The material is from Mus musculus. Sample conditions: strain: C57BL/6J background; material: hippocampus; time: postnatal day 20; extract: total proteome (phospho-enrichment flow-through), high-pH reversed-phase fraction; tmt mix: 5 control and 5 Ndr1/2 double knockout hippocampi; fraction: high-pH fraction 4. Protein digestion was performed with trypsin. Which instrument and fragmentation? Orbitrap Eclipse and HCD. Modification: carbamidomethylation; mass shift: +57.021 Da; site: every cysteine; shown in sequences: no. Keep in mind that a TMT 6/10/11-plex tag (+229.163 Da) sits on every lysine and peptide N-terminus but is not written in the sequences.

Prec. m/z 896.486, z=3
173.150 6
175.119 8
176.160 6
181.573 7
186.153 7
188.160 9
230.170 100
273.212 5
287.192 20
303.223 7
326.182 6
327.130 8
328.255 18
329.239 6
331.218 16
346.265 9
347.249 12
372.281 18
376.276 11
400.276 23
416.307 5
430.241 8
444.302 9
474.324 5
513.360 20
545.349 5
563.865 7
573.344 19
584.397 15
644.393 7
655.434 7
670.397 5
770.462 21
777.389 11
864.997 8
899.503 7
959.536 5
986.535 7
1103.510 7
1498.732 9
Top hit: TLEPVKPPTVPNDYM(ox)TSPAR
Confidence: strong, 90%
Modifications: oxidation on M15
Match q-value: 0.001
Neutral mass: 2686.436 Da
Fragment annotation: 175.119: y1, 430.241: y4, 331.218: b1, 444.302: b2, 573.344: b3, 670.397: b4, 563.865: b6(2+), 326.182: y3-NH3, 777.389: y7-CH4SO, 1103.510: y10-CH4SO, 303.223: a1, 416.307: a2, 545.349: a3, 230.170: cleaved tag